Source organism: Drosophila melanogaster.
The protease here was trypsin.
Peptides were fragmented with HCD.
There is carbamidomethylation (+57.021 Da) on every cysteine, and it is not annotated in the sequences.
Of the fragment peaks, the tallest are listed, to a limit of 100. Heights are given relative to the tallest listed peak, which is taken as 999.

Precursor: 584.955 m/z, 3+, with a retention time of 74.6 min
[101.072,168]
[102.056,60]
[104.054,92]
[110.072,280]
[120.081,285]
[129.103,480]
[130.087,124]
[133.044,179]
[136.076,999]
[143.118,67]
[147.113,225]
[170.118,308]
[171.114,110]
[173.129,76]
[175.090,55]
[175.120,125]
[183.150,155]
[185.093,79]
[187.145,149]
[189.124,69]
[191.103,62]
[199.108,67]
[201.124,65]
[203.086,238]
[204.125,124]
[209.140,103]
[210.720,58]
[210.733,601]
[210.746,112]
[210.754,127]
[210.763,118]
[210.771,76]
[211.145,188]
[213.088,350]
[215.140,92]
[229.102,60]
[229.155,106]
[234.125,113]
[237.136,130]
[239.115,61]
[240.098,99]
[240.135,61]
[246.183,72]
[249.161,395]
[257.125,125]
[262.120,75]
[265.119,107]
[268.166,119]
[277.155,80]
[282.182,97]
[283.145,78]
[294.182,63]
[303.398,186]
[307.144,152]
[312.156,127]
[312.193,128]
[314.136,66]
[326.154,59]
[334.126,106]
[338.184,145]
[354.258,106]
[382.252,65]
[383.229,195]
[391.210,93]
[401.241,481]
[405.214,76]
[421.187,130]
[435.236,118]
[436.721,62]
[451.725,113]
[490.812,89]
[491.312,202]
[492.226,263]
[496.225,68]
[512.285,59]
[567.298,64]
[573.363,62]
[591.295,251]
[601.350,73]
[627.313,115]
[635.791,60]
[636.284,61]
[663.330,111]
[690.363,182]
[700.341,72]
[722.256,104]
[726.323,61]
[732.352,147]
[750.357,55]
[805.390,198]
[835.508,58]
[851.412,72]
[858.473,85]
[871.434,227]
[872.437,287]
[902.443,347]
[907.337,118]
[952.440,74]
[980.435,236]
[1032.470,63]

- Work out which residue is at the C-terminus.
  Lysine, symbol K.

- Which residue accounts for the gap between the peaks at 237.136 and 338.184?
  The separation is 101.048, consistent with threonine (T) at residue mass 101.048.

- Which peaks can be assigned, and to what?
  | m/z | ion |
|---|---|
| 104.054 | imm M |
| 110.072 | imm H |
| 129.103 | y1-H2O |
| 130.087 | y1-NH3 |
| 133.044 | imm C(cam) |
| 147.113 | y1 |
| 209.140 | a2 |
| 237.136 | b2 |
| 307.144 | y2 |
| 312.156 | int. PDV |
| 314.136 | int. TPD |
| 326.154 | int. PPM |
| 338.184 | b3 |
| 421.187 | y3 |
| 435.236 | b4 |
| 451.725 | y8^2 |
| 492.226 | y4 |
| 591.295 | y5 |
| 663.330 | b6 |
| 690.363 | y6 |
| 732.352 | b7-H2O |
| 750.357 | b7 |
| 805.390 | y7 |
| 851.412 | b8 |
| 902.443 | y8 |

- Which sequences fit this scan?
  HVTPPMSTPDVVANCK
Confidence: near certain
Also possible: -

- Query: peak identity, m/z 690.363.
  The peak at m/z 690.363 is y6: the last 6 residues (VVANCK), charge 1+.

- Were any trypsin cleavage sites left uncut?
  No missed sites.

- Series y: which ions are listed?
  y1, y2, y3, y4, y5, y6, y7 and y8.